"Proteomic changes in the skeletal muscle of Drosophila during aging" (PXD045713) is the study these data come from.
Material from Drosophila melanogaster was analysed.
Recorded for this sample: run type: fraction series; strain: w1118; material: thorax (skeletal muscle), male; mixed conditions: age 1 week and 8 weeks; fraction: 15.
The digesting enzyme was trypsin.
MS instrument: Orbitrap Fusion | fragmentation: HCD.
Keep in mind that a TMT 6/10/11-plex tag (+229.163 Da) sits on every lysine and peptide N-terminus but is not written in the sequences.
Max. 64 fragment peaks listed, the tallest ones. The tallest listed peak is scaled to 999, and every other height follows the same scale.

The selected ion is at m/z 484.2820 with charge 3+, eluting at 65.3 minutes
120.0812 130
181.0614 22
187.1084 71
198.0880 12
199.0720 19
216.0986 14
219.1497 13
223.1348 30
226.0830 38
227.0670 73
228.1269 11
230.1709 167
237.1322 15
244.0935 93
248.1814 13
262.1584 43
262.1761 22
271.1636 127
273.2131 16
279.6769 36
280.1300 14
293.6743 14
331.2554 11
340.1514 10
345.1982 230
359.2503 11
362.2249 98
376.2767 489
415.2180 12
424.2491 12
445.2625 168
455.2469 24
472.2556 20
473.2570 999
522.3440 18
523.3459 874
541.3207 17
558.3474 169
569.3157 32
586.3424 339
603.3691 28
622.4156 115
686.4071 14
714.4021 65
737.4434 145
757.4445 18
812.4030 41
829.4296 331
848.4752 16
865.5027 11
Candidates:
#1 DQIQDVFK | very strong
Modified residues: only the fixed ones
Molecular formula: C60[13C]8H109N13[15N]2O19
Calculated mass: 1449.8233 Da
Explained intensity: 85%
Bond coverage: 7 of 7
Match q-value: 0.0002
Measured neutral mass: 1449.824 Da
Assignments:
473.2570,b2
523.3459,y2
376.2767,y1
586.3424,b3
829.4296,b5
345.1982,b1
558.3474,a3
445.2625,a2
230.1709,cleaved tag
737.4434,y4
120.0812,imm F
622.4156,y3
244.0935,internal QD
714.4021,b4
812.4030,b5-NH3
569.3157,b3-NH3
455.2469,b2-H2O
262.1761,y2(2+)
848.4752,y5-NH3
686.4071,a4
216.0986,internal QD-CO
424.2491,y5-H2O(2+)
865.5027,y5
359.2503,y1-NH3